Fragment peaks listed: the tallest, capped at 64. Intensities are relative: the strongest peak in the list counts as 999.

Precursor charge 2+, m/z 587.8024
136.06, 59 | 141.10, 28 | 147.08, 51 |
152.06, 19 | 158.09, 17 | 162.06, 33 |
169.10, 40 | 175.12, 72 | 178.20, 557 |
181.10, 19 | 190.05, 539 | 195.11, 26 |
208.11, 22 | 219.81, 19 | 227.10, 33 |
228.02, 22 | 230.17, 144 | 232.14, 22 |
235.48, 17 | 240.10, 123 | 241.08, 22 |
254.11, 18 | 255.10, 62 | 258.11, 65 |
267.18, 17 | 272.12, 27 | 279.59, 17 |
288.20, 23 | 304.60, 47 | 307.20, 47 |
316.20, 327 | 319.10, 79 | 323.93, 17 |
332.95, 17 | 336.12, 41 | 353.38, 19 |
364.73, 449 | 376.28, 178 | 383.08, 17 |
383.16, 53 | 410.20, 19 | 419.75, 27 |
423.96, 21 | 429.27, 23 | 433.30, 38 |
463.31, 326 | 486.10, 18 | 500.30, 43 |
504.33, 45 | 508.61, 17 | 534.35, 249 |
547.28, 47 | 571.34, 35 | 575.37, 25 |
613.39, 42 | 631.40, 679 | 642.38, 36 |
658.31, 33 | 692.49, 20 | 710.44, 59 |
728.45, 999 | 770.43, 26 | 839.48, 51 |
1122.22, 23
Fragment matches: 728.45 is y5+, 631.40 is y4+, 190.05 is b1+, 364.73 is y5++, 316.20 is y4++, 463.31 is y2+, 534.35 is y3+, 376.28 is y1+, 230.17 is intact tag, 240.10 is internal-EQ-H2O, 319.10 is b2+, 258.11 is internal-EQ, 255.10 is b2-CH4SO+, 710.44 is y5-H2O+, 383.16 is b3-CH4SO+, 839.48 is y6-NH3+, 307.20 is y4-H2O++, 613.39 is y4-H2O+, 169.10 is internal-PA, 162.06 is a1+, 141.10 is internal-PA-CO, 419.75 is y6-H2O++, 195.11 is internal-PP
Rank 1: (ac)-M(ox)EQPPASK(tmt) (confidence 0.99)
Formula: C47[13C]4H84N11[15N]O17S | Monoisotopic mass: 1173.5903 Da | Intensity explained: 73% | Bonds covered: 7 of 7 | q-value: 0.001 | Protein: Serine/threonine-protein kinase 3 (Stk3, Q9JI10) | Protein positions: 1-8 | Taxon: Mus musculus | Residues the ladder does not order: none

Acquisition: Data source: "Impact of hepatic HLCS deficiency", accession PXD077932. Species: Mus musculus. Sample conditions: run type: fraction series; material: liver; genotype: Hlcs floxed; time: 24 h fasted; tmt mix: eGFP-injected control and iCre-injected Hlcs liver knockout; fraction: 17. The sample was digested using trypsin. Which instrument and fragmentation? Orbitrap Fusion Lumos and HCD.